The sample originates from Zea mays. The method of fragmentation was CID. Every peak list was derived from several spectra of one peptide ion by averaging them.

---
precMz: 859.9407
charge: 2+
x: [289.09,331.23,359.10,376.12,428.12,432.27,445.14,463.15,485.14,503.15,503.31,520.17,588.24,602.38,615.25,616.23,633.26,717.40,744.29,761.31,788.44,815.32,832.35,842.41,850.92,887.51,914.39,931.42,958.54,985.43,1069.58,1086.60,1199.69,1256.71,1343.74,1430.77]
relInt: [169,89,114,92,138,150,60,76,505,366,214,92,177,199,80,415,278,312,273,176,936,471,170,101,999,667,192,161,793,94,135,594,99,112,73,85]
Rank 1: QC(+57.02)SSGLQAVADVATAIK
Assignment confidence: confident
PTMs: carbamidomethylation on C2 | Chemical formula: C71H123N21O26S | Monoisotopic mass: 1717.8669 Da | Backbone bonds with an ion: 13 of 16
Peak labels: precursor-H2O++ 850.92, y8 788.44, y10 958.54, y9 887.51, y11 1086.60, b8-NH3 815.32, b6-NH3 616.23, b5-NH3 503.15, y7 717.40, b6 633.26, b7-NH3 744.29, y5 503.31, y6 602.38, b9-NH3 914.39, b7 761.31, b8 832.35, b2 289.09, b9 931.42, y4 432.27, y11-NH3 1069.58, b3-NH3 359.10, y13 1256.71, y12 1199.69, b10-NH3 985.43, b3 376.12, b5 520.17, y3 331.23, y15 1430.77, b6-H2O 615.25, b4 463.15, y14 1343.74, b4-H2O 445.14